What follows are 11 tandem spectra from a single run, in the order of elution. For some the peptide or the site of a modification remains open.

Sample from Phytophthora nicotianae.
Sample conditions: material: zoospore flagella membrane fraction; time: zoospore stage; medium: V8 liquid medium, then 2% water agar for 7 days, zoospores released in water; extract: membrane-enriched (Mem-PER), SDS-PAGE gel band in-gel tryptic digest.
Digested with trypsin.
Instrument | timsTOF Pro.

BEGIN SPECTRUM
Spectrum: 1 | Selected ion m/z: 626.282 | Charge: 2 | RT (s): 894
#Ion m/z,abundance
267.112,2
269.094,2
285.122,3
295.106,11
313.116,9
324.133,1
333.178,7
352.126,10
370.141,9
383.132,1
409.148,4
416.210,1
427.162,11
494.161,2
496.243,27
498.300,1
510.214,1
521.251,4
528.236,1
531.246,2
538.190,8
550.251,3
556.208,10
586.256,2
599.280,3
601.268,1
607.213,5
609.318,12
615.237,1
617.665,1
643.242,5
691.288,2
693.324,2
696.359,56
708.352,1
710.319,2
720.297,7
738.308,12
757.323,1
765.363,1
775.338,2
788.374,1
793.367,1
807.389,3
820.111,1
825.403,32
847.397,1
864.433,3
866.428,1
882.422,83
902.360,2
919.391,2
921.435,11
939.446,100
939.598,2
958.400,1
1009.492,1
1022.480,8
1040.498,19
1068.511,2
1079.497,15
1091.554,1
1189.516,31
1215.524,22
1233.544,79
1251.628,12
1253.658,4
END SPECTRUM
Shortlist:
1. GD[Dehydrated]GTGGESIYGEK, tentative
2. GDGT[Dehydrated]GGESIYGEK, tentative
Assignments, taking the likeliest candidate: a4 at 285.122; b4-H2O at 295.106; b4 at 313.116; y3 at 333.178; b5-H2O at 352.126; b5 at 370.141; b6-H2O at 409.148; b6 at 427.162; y4 at 496.243; b7-H2O at 538.190; b7 at 556.208; y5 at 609.318; a8 at 615.237; b8 at 643.242; y6 at 696.359; b9-H2O at 738.308; y7-H2O at 807.389; y7 at 825.403; y8 at 882.422; b10 at 919.391; y9-H2O at 921.435; y9 at 939.446; b11-H2O at 958.400; y10-H2O at 1022.480; y10 at 1040.498; y11-H2O at 1079.497

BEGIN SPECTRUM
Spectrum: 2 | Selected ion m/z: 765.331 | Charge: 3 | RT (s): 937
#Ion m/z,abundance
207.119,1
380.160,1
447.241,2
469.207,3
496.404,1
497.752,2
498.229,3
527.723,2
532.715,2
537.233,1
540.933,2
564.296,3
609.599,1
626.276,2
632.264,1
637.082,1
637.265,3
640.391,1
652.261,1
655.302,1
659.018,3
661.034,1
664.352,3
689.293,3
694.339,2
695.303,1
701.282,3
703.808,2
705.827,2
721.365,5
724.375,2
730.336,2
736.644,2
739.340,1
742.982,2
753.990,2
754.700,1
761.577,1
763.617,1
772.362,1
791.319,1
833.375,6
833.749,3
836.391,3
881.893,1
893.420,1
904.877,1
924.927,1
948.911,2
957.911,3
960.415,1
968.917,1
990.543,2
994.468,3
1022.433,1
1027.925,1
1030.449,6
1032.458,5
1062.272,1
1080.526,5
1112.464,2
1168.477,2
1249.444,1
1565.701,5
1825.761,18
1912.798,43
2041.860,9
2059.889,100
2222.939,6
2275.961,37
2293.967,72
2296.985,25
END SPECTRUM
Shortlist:
1. AYFSC[Carbamidomethyl]TSAHTC[Propionamide]TGDGTGM[Oxidation]ALR, fair
Assignments: b4 at 469.207; y12-H2O 2+ at 626.276; y6 at 664.352; y13-NH3 2+ at 695.303; b12 2+ at 701.282; y13 2+ at 703.808; y7 at 721.365; y14-H2O 2+ at 730.336; y14 2+ at 739.340; y16 2+ at 833.375; y8 at 836.391; y9 at 893.420; y17-NH3 2+ at 904.877; y10 at 994.468; y19 2+ at 1030.449; y17 at 1825.761; y18 at 1912.798; y19-H2O at 2041.860; y19 at 2059.889; y20 at 2222.939; precursor at 2293.967

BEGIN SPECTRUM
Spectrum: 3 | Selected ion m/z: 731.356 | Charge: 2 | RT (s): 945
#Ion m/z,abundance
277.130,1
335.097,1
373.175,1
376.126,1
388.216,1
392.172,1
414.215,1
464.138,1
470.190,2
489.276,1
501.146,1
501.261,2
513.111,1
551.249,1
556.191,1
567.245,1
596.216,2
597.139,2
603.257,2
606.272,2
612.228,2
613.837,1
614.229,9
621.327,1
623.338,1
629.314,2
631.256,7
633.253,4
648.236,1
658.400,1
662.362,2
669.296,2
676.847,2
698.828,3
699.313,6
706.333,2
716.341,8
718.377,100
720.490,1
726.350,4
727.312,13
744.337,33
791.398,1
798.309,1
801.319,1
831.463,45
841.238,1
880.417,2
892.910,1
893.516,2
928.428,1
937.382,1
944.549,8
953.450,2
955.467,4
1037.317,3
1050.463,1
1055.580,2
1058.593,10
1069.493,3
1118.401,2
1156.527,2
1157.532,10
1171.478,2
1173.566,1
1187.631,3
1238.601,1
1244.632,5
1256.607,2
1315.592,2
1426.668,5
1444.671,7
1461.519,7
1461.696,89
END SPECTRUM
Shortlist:
1. GC[Carbamidomethyl]GQ[Deamidated]NIIPSSTGAAK, firm
Mods: carbamidomethylation on C2 and deamidation on Q4
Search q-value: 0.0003
Assignments: int PSST at 373.175; b5-NH3 at 501.146; a6 at 603.257; b6-NH3 at 614.229; y7 at 621.327; b6 at 631.256; a7 at 716.341; y8 at 718.377; b7-NH3 at 727.312; b7 at 744.337; y9 at 831.463; b9 at 928.428; y10 at 944.549; y11 at 1058.593; y12 at 1187.631; b14 at 1315.592

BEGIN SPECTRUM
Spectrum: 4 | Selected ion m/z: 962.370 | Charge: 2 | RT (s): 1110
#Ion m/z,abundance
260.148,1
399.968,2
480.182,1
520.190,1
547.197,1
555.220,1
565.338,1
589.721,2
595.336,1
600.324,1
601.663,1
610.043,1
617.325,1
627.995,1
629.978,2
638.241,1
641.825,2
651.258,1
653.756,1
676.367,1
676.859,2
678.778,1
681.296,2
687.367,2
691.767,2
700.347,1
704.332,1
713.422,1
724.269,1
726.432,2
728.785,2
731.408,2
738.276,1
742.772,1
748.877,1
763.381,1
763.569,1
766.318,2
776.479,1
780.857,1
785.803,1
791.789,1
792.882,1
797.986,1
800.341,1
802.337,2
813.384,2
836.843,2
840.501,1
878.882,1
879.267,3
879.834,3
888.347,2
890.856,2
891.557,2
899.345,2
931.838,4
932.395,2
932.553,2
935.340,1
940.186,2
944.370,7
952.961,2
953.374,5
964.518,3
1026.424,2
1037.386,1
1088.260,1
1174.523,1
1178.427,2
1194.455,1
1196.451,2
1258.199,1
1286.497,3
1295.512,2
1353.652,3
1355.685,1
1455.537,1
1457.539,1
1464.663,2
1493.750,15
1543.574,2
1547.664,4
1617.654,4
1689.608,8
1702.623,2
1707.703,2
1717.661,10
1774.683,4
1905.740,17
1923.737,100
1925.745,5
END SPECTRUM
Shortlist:
1. AYFSC[Carbamidomethyl]TSAHTC[Carbamidomethyl]TGDGTGM, good
Mods: carbamidomethylation on C5 and carbamidomethylation on C11
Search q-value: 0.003
Specificity: one end was not made by the enzyme
Assignments: y5 at 480.182; y7 at 638.241; b8 at 888.347; precursor-H2O 2+ at 953.374; y12 at 1194.455; b11 at 1286.497; y13 at 1295.512; y14 at 1455.537; y16 at 1689.608; b16 at 1717.661; b17 at 1774.683; precursor at 1923.737

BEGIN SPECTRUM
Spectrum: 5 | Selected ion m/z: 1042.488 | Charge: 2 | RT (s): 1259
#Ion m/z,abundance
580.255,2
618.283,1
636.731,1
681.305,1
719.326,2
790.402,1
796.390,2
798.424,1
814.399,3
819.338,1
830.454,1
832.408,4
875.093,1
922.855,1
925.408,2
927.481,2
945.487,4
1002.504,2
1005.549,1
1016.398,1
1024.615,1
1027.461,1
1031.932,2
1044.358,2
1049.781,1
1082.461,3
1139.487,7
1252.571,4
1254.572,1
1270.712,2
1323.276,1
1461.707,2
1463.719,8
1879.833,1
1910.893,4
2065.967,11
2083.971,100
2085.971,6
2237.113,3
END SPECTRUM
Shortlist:
1. ATESGATTIIGGGDTATC[Propionamide]C[Carbamidomethyl]VK, tentative
Assignments: y4 at 580.255; b7 at 618.283; y5 at 681.305; b8 at 719.326; b9-H2O at 814.399; b9 at 832.408; b10-H2O at 927.481; b10 at 945.487; b11 at 1002.504; y10 at 1082.461; y11 at 1139.487; y12 at 1252.571; precursor at 2083.971

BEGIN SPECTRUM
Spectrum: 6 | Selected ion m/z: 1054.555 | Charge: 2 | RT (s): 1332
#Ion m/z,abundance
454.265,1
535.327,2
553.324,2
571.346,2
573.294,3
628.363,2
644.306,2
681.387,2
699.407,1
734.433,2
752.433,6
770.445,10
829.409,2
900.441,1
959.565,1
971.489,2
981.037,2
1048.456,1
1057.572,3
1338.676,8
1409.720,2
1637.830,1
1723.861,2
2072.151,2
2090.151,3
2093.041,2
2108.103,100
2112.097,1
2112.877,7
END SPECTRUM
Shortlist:
1. LATVSVGAAPAAGAAAGGAAPAKEE, good
Mods: none
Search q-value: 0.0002
Specificity: one end was not made by the enzyme
Assignments: b5-H2O at 454.265; b6-H2O at 553.324; b6 at 571.346; y5 at 573.294; b7 at 628.363; b8-H2O at 681.387; b8 at 699.407; b9-H2O at 752.433; b9 at 770.445; y9 at 829.409; y10 at 900.441; y11 at 971.489; b24 2+ at 981.037; y16 at 1338.676; y17 at 1409.720; y21 at 1723.861; precursor at 2108.103

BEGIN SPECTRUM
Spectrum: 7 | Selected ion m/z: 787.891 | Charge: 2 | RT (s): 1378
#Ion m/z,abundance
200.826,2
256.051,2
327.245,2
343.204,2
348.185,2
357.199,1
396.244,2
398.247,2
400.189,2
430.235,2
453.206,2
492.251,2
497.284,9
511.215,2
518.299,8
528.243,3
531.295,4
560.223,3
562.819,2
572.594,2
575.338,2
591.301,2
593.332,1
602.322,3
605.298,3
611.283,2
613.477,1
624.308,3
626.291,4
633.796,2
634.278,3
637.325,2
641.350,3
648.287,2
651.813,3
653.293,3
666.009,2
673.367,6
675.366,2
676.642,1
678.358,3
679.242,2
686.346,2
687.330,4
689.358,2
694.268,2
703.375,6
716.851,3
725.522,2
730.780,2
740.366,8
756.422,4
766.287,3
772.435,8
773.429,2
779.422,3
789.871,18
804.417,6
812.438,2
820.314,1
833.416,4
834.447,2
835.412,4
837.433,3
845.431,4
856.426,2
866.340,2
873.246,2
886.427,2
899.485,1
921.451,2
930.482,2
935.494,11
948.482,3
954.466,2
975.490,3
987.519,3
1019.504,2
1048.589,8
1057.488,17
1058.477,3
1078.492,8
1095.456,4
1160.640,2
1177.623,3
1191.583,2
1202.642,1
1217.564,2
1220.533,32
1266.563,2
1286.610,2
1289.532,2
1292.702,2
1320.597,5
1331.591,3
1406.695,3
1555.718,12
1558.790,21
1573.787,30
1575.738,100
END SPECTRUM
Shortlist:
1. AALVYGQ[Deamidated]MNEPPGAR, speculative
Assignments: y5 at 497.284; b5 at 518.299; b7-H2O at 686.346; b7-NH3 at 687.330; y13 2+ at 716.851; y7 at 740.366; b8 at 835.412; y10 at 1057.488; b10 at 1078.492; y11 at 1220.533

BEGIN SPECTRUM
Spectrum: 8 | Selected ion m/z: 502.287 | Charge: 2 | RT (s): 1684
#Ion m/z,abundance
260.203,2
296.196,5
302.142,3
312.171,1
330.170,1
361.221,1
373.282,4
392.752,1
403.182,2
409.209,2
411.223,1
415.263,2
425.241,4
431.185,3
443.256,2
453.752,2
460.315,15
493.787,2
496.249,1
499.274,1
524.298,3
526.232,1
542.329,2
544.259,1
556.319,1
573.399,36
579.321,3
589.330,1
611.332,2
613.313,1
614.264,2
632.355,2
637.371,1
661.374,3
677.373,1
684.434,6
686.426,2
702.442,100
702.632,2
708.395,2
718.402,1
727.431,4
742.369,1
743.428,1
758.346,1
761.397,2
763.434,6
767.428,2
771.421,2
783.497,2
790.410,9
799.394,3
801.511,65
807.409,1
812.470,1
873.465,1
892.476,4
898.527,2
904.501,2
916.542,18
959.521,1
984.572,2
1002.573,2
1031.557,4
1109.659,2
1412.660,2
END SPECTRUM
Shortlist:
1. SN[Deamidated]VEISLLK, firm
Mods: deamidation on N2
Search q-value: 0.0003
Assignments: int EIS at 330.170; y3 at 373.282; y4 at 460.315; b5 at 544.259; y5 at 573.399; b6-NH3 at 614.264; y6-H2O at 684.434; y6 at 702.442; y7-H2O at 783.497; y7 at 801.511; y8-H2O at 898.527; y8 at 916.542

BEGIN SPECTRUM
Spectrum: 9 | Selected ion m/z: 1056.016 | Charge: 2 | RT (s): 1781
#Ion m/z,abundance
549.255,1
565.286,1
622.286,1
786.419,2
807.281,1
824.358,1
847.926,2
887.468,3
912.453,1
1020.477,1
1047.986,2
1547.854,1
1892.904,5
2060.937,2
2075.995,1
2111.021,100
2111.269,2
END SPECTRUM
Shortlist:
1. AFAQFGSDLDATTQQQLNR, good
Mods: none
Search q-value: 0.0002
Specificity: one end was not made by the enzyme
Assignments: b5 at 565.286; b6 at 622.286; y6 at 786.419; b8 at 824.358; y7 at 887.468; y18 2+ at 1020.477; y17 at 1892.904; precursor at 2111.021

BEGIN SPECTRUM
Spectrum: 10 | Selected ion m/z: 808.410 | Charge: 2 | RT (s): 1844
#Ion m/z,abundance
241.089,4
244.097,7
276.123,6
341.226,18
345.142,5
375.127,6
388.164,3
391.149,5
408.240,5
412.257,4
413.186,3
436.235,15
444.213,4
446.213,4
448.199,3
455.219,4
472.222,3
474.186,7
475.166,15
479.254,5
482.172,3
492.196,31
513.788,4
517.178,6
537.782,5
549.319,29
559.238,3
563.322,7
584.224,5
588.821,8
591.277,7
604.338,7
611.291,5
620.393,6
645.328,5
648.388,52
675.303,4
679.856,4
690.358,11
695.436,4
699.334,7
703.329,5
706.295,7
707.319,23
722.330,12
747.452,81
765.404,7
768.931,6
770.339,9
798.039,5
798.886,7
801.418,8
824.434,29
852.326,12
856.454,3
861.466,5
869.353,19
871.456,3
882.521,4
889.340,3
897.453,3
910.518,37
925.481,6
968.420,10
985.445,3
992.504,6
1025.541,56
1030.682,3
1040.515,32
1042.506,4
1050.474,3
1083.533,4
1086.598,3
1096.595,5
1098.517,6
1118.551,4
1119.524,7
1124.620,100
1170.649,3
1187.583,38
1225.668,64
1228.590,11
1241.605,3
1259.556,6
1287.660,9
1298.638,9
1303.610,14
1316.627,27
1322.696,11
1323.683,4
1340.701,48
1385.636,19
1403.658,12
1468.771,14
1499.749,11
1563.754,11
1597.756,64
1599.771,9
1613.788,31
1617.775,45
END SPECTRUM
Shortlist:
1. GAHGIIVVYDVTDQE, firm
Mods: none
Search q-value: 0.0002
Specificity: one end was not made by the enzyme
Assignments: int DQ at 244.097; y2 at 276.123; int TDQ at 345.142; y3 at 391.149; a5 at 408.240; b5 at 436.235; int VTDQ at 444.213; y4-H2O at 474.186; y4-NH3 at 475.166; y4 at 492.196; b6 at 549.319; y5 at 591.277; b12-H2O 2+ at 604.338; a7 at 620.393; b7 at 648.388; y6 at 706.295; b8 at 747.452; y7-NH3 at 852.326; y7 at 869.353; a9 at 882.521; b9 at 910.518; y8 at 968.420; b10 at 1025.541; y9-NH3 at 1050.474; b11 at 1124.620; b12 at 1225.668; b13-H2O at 1322.696; b13 at 1340.701; b14 at 1468.771

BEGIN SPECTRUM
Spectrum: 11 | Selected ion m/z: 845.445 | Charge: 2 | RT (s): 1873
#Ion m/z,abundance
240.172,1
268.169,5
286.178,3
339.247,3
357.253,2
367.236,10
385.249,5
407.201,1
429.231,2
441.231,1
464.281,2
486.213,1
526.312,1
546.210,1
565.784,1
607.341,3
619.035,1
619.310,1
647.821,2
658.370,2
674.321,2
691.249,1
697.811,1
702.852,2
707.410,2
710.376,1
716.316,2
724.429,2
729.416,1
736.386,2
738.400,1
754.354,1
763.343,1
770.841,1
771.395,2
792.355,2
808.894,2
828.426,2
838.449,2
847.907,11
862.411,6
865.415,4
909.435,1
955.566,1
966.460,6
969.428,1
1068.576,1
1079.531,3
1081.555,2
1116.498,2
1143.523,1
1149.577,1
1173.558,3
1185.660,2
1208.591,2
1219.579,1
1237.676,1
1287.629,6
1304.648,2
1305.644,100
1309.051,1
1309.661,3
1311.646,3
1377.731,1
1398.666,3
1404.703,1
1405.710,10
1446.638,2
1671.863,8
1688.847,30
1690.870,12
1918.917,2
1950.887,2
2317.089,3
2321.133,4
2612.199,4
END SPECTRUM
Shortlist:
1. ALTVPELTQQ[Deamidated]QFDAK, speculative
2. ALTVPELTQ[Deamidated]QQFDAK, speculative
3. ALTVPELTQQQ[Deamidated]FDAK, speculative
Assignments, taking the likeliest candidate: b3-H2O at 268.169; b3 at 286.178; a4 at 357.253; b4-H2O at 367.236; b4 at 385.249; b5-H2O at 464.281; y12 2+ at 702.852; b7 at 724.429; y7 at 865.415; y8 at 966.460; y9 at 1079.531; y10 at 1208.591; y11-H2O at 1287.629; y11 at 1305.644; y12 at 1404.703